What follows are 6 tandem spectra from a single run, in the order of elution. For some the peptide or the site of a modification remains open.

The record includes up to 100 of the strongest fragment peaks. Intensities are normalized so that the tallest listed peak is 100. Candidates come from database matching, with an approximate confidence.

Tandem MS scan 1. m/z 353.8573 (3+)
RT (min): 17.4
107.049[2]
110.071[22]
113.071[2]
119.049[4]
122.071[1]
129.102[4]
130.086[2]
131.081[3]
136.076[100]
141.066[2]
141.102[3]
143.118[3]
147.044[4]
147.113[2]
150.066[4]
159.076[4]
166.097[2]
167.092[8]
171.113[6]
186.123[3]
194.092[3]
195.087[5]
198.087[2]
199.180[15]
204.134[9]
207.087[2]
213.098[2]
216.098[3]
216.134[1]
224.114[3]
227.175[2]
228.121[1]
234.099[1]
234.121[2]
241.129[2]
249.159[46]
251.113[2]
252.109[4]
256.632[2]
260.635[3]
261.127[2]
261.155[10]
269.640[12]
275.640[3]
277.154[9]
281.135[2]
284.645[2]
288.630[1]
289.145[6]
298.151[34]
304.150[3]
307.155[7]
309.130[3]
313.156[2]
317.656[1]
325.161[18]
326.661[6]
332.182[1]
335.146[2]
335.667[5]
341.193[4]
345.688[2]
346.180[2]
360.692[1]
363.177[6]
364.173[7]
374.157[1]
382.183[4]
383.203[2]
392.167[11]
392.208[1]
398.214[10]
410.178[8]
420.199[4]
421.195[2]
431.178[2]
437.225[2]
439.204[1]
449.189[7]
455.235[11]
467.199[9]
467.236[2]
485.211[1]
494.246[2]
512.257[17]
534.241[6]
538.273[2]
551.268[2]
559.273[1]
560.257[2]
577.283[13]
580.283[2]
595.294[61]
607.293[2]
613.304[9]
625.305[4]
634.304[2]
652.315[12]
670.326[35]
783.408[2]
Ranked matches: {"YLIGTGGH[Carbamidomethyl]GK": 0.70}
Peak identities: 110.071 is imm(H); 129.102 is y1-H2O; 130.086 is y1-NH3; 131.081 is int GT-CO; 136.076 is imm(Y); 141.066 is int GT-H2O; 143.118 is int IG-CO; 147.113 is y1; 159.076 is int GT; 171.113 is int IG; 186.123 is y2-H2O; 198.087 is int GTG-H2O; 199.180 is int LI-CO; 204.134 is y2; 216.098 is int GTG; 224.114 is y7 3+; 227.175 is int LI; 228.121 is y4 2+; 249.159 is a2; 252.109 is int GH[Carbamidomethyl]; 256.632 is y5 2+; 277.154 is b2; 298.151 is y6-H2O 2+; 307.155 is y6 2+; 309.130 is int GGH[Carbamidomethyl]; 326.661 is y7-H2O 2+; 335.667 is y7 2+; 383.203 is y8-H2O 2+; 392.208 is y8 2+; 398.214 is y3; 410.178 is int TGGH[Carbamidomethyl]; 437.225 is y4-H2O; 455.235 is y4; 512.257 is y5; 595.294 is y6-H2O; 613.304 is y6; 652.315 is y7-H2O; 670.326 is y7; 783.408 is y8

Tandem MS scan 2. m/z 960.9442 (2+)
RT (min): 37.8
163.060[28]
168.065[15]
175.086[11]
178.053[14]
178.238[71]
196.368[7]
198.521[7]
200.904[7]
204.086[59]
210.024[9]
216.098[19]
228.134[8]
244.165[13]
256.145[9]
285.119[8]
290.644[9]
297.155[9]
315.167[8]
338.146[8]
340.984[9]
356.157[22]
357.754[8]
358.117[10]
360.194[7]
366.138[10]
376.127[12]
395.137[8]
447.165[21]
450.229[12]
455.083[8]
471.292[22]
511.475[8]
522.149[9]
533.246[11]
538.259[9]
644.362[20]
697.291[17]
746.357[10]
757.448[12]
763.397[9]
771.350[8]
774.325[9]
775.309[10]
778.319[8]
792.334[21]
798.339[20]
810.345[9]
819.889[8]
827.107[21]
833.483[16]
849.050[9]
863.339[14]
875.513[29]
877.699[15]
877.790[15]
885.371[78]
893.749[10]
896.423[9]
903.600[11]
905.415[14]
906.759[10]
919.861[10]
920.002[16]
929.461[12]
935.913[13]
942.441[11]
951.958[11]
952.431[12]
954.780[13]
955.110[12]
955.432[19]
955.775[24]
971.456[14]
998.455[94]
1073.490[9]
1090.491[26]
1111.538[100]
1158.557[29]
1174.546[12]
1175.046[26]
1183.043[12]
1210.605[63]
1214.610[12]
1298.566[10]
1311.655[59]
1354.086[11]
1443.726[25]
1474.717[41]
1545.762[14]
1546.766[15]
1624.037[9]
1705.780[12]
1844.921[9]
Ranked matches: {"NTC[Carbamidomethyl]AYTVIISTSC[Carbamidomethyl]SSTR": 0.99}
Chemical formula: C77H129N23O30S2; Precursor mass error: +1.1 ppm; Explained intensity: 39%; Order not shown by the fragments: N1-T2, S12-C13, S14-R17
Peak identities: 216.098 is b2; 358.117 is b3-H2O; 376.127 is b3; 395.137 is int C[Carbamidomethyl]AY; 447.165 is b4; 450.229 is y4; 697.291 is y6; 792.334 is b7-H2O; 798.339 is y7; 810.345 is b7; 885.371 is y8; 905.415 is b8-H2O; 952.431 is parent-NH3 2+; 998.455 is y9; 1111.538 is y10; 1210.605 is y11; 1311.655 is y12; 1474.717 is y13; 1545.762 is y14; 1546.766 is y14 isotope; 1705.780 is y15

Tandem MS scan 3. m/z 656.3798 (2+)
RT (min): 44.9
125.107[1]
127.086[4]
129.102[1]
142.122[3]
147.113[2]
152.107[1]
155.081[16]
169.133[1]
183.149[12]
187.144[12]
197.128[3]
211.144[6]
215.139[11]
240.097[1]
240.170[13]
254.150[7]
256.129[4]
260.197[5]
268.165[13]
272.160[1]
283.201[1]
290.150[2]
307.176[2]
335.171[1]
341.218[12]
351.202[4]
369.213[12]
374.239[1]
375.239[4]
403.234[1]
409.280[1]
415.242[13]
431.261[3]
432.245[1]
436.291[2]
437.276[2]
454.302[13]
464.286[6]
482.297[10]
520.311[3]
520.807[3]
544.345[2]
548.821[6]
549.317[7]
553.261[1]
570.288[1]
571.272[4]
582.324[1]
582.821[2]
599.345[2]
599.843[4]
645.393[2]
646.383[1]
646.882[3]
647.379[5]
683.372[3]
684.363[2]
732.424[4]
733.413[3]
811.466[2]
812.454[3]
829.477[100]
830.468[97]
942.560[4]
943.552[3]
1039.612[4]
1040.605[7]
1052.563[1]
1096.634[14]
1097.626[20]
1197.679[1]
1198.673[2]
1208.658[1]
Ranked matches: {"LTGPIPSTLGN[Deamidated]IK": 0.25}
Peak identities: 127.086 is int GP-CO; 129.102 is y1-H2O; 147.113 is y1; 155.081 is int GP; 183.149 is int PI-CO; 187.144 is a2; 197.128 is b2-H2O; 211.144 is int PI; 215.139 is b2; 254.150 is b3-H2O; 256.129 is int TGP; 260.197 is y2; 268.165 is int GPI; 272.160 is b3; 341.218 is a4; 351.202 is b4-H2O; 369.213 is b4; 432.245 is y4; 454.302 is a5; 464.286 is b5-H2O; 482.297 is b5; 520.807 is y10 2+; 549.317 is y11 2+; 571.272 is int PSTLGN[Deamidated]; 599.843 is y12 2+; 646.383 is y6; 647.379 is parent-H2O 2+; 733.413 is y7; 812.454 is y8-H2O; 830.468 is y8; 943.552 is y9; 1040.605 is y10; 1052.563 is b11; 1097.626 is y11; 1198.673 is y12

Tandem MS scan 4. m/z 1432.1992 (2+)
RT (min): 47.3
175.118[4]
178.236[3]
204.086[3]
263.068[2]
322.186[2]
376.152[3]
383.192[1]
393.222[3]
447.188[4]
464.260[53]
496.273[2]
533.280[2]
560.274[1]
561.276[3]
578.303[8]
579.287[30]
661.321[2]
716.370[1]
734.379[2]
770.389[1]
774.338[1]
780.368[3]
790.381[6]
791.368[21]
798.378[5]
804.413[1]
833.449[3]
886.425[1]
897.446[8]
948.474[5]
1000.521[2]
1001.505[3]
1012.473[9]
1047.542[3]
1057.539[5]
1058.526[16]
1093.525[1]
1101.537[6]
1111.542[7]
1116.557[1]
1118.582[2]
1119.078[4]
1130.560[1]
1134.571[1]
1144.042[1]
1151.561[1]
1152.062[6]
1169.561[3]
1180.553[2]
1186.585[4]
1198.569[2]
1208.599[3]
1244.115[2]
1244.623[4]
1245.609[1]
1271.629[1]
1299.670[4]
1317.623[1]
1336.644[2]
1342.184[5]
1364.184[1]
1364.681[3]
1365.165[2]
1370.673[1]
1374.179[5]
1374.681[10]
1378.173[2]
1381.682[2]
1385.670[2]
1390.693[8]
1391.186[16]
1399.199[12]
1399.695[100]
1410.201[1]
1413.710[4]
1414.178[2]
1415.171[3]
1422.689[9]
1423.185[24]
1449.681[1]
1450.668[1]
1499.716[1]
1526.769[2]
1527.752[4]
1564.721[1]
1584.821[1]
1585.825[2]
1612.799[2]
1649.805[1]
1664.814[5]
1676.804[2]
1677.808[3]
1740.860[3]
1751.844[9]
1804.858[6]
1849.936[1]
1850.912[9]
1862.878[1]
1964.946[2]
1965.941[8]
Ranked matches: {"DM[Oxidation]LALTHVDVSHNNLQGPIPDN[Deamidated]AAFR at M+1": 0.90}
Chemical formula: C123H192N36O41S; Explained intensity: 80%; Order not shown by the fragments: P18-I19, P20-D21
Peak identities: 175.118 is y1; 263.068 is b2; 322.186 is y2; 376.152 is b3; 383.192 is b4-CH4SO; 393.222 is y3; 447.188 is b4; 464.260 is y4; 496.273 is b5-CH4SO; 560.274 is b5; 561.276 is b5 isotope; 579.287 is y5; 661.321 is b6; 734.379 is b7-CH4SO; 770.389 is a7; 774.338 is y7-NH3; 780.368 is b7-H2O; 791.368 is y7; 798.378 is b7; 833.449 is b8-CH4SO; 897.446 is b8; 948.474 is b9-CH4SO; 1001.505 is y9; 1012.473 is b9; 1047.542 is b10-CH4SO; 1058.526 is y10; 1093.525 is b10-H2O; 1101.537 is y20 2+; 1111.542 is b10; 1134.571 is b11-CH4SO; 1152.062 is y21 2+; 1169.561 is y11-NH3; 1180.553 is b11-H2O; 1186.585 is y11; 1198.569 is b11; 1208.599 is y22 2+; 1244.115 is y23 2+; 1244.623 is y23 2+ isotope; 1271.629 is b12-CH4SO; 1299.670 is y12; 1317.623 is b12-H2O; 1342.184 is y25-CH4SO 2+; 1365.165 is y25-H2O 2+; 1374.179 is y25 2+; 1374.681 is y25 2+ isotope; 1385.670 is b13-CH4SO; 1399.695 is parent-CH4SO 2+; 1413.710 is y13; 1422.689 is parent-H2O 2+; 1423.185 is parent-NH3 2+; 1449.681 is b13; 1499.716 is b14-CH4SO; 1527.752 is y14; 1612.799 is b15-CH4SO; 1664.814 is y15; 1676.804 is b15; 1677.808 is b15 isotope; 1740.860 is b16-CH4SO; 1751.844 is y16; 1804.858 is b16; 1850.912 is y17; 1965.941 is y18

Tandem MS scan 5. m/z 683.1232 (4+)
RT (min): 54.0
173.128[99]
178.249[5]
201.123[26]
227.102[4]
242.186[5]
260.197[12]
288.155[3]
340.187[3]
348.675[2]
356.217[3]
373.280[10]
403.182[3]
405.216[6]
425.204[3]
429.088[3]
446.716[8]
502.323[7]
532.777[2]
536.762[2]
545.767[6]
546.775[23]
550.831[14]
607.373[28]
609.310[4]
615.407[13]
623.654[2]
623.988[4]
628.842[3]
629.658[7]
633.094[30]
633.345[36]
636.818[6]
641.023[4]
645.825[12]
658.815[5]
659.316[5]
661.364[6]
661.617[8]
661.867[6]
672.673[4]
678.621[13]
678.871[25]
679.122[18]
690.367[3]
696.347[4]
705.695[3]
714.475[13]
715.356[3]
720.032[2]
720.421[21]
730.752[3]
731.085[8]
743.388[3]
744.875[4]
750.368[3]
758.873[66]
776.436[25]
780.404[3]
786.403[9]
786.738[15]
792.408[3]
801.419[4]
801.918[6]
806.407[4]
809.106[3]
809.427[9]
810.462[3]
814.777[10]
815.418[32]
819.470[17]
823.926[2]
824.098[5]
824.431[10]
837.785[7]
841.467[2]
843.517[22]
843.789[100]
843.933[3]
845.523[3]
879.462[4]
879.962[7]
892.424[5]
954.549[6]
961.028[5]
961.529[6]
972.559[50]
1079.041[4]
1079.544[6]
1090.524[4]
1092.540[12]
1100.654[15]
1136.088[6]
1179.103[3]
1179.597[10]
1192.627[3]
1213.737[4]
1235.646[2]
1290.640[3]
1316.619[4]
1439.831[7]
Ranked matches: {"SISDHRLPE[Carbamidomethyl]PTPEIKEEVLEILK": 0.75}
Peak identities: 173.128 is a2; 201.123 is b2; 227.102 is int PE; 242.186 is y2-H2O; 260.197 is y2; 288.155 is b3; 340.187 is int PEI; 348.675 is b6 2+; 356.217 is int LEI; 373.280 is y3; 403.182 is b4; 405.216 is b7 2+; 425.204 is int PTPE; 502.323 is y4; 546.775 is b9 2+; 550.831 is y9 2+; 607.373 is y10 2+; 615.407 is y5; 629.658 is b16 3+; 633.094 is y21 4+; 633.345 is y21 4+ isotope; 636.818 is b11-H2O 2+; 641.023 is y16 3+; 645.825 is b11 2+; 661.364 is y22 4+; 661.617 is y22 4+ isotope; 661.867 is y22 4+ 2nd isotope; 672.673 is b17 3+; 678.621 is parent-H2O 4+; 678.871 is parent-NH3 4+; 679.122 is parent-NH3 4+ isotope; 696.347 is b6; 705.695 is b18 3+; 714.475 is y6; 720.421 is y12 2+; 730.752 is y18 3+; 743.388 is b19 3+; 758.873 is b13 2+; 776.436 is y19 3+; 786.403 is b20 3+; 786.738 is b20 3+ isotope; 806.407 is b14-H2O 2+; 809.427 is b7; 810.462 is y14-H2O 2+; 814.777 is y20 3+; 815.418 is b14 2+; 819.470 is y14 2+; 824.098 is b21 3+; 824.431 is b21 3+ isotope; 843.517 is y7; 843.789 is y21 3+; 879.462 is b15 2+; 879.962 is b15 2+ isotope; 954.549 is y8-H2O; 961.028 is y16 2+; 961.529 is y16 2+ isotope; 972.559 is y8; 1092.540 is b9; 1100.654 is y9; 1179.103 is b20 2+; 1213.737 is y10; 1235.646 is b21 2+; 1290.640 is b11; 1439.831 is y12

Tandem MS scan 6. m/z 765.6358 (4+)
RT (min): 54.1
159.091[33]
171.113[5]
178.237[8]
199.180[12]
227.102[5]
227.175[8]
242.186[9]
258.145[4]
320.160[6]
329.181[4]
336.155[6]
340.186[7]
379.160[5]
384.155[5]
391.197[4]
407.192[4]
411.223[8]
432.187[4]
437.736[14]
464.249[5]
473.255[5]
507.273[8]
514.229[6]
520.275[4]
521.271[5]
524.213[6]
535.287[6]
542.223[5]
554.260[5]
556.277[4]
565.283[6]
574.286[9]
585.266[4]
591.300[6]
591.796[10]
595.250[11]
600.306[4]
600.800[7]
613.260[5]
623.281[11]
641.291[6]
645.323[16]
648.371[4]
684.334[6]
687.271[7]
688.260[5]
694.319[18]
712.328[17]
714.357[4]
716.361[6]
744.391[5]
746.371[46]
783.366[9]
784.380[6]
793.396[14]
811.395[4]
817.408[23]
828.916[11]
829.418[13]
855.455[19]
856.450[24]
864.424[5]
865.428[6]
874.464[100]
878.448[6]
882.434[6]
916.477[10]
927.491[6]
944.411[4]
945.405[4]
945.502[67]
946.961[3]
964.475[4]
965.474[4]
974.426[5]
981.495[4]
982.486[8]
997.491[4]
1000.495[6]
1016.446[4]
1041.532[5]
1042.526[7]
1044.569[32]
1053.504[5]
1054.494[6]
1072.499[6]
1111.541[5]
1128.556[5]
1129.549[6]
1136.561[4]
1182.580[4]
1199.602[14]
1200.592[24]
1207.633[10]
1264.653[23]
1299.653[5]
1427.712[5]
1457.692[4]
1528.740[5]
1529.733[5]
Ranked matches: {"LLKPDSSNWSAVAGTYGYVAPELAYAM[Carbamidomethyl]K": 0.25, "LLKPDSSNWSAVAGTYGYVAPE[Carbamidomethyl]LAYAMK": 0.10}
Too few site-determining ions to place the modification firmly.
Peak identities (best match): 159.091 is imm(W); 199.180 is a2; 227.175 is b2; 521.271 is b9 2+; 556.277 is b10-NH3 2+; 591.300 is b11-H2O 2+; 591.796 is b11-NH3 2+; 600.306 is b11 2+; 623.281 is y5-NH3; 855.455 is b8; 864.424 is y7-H2O; 882.434 is y7; 946.961 is b18-H2O 2+; 1041.532 is b9; 1111.541 is b10-NH3; 1128.556 is b10; 1182.580 is b11-NH3; 1199.602 is b11

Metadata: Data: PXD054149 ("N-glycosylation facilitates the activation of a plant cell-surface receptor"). The biological source of the sample is Arabidopsis thaliana. The study investigates how N-glycosylation of the plant receptor kinase MIK2 promotes recognition of SCOOP peptides and co-receptor BAK1 binding. MIK2-HA was immunopurified from transgenic Arabidopsis seedlings and its N-glycosylation sites were mapped by LC-MS/MS; a single run is provided. MIK2-HA immunopurified from 35S::MIK2-HA seedlings with anti-HA agarose, SDS-PAGE gel band in-gel trypsin digestion; nano-LC C18 60-min gradient, Orbitrap Fusion Lumos DDA with HCD-product-dependent EThcD for glycopeptides. Recorded for this sample: material: seedlings, MIK2-HA gel band; genotype: 35S::MIK2-HA overexpression; time: 2 weeks; medium: 1/2 MS plates; extract: anti-HA immunoprecipitation, in-gel trypsin digest. The protease here was trypsin. Instrument: Orbitrap Fusion Lumos, HCD.